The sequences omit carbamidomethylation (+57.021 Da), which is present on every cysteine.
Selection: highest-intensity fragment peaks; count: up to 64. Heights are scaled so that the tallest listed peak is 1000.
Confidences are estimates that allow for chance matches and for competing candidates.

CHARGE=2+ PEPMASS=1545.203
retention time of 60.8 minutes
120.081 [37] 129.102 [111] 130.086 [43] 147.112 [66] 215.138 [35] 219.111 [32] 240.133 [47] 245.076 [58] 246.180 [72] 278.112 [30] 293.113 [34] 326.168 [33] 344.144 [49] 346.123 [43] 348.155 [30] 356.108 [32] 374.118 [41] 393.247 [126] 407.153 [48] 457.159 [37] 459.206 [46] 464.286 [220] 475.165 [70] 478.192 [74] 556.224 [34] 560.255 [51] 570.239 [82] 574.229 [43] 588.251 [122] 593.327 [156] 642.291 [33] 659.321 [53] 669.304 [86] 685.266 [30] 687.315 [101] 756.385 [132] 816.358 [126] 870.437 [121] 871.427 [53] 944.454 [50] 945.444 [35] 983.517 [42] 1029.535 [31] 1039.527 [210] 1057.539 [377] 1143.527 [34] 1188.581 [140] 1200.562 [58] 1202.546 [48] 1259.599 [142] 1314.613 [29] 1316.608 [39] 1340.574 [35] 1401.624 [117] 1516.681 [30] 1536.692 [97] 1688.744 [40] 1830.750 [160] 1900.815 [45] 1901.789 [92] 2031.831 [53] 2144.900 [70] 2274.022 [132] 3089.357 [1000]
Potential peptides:
1. LTEDEVEKLMAGQEDSNGCINYEAFVK	0.99
Chemical formula: C131H205N33O49S2
Calculated monoisotopic mass: 3088.4005 Da
Explained intensity: 67%
Backbone bonds with an ion: 21 of 26
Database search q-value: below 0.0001
Neutral mass: 3088.391 Da
Order taken from the database: L1-T2, E3-D4, G12-E14, G18-C19
Peaks accounted for: y1 147.112, y2 246.180, y3 393.247, y4 464.286, y5 593.327, y6 756.385, y7 870.437, y8 983.517, y10 1200.562, y11 1314.613, y12 1401.624, y13 1516.681, y20 2274.022, b2 215.138, b4 459.206, b5 588.251, b6 687.315, b7 816.358, b8 944.454, b9 1057.539, b10 1188.581, b11 1259.599, b15 1688.744, y1-H2O 129.102, y1-NH3 130.086, b3-H2O 326.168, b5-H2O 570.239, b6-H2O 669.304, b9-H2O 1039.527, b24-NH3^2+ 1340.574, a5 560.255, a6 659.321, prec-NH3^2+ 1536.692, AF internal 219.111, ED internal 245.076, NY internal 278.112, YE internal 293.113, DEV internal 344.144, TED internal 346.123, EAF internal 348.155, EDE-H2O internal 356.108, EDE internal 374.118, NYE internal 407.153, TEDE internal 475.165, NYEA internal 478.192, F immonium 120.081

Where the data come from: Species: Mus musculus. Sample details: material: heart. Proteins were digested with trypsin. The instrument used was Q Exactive.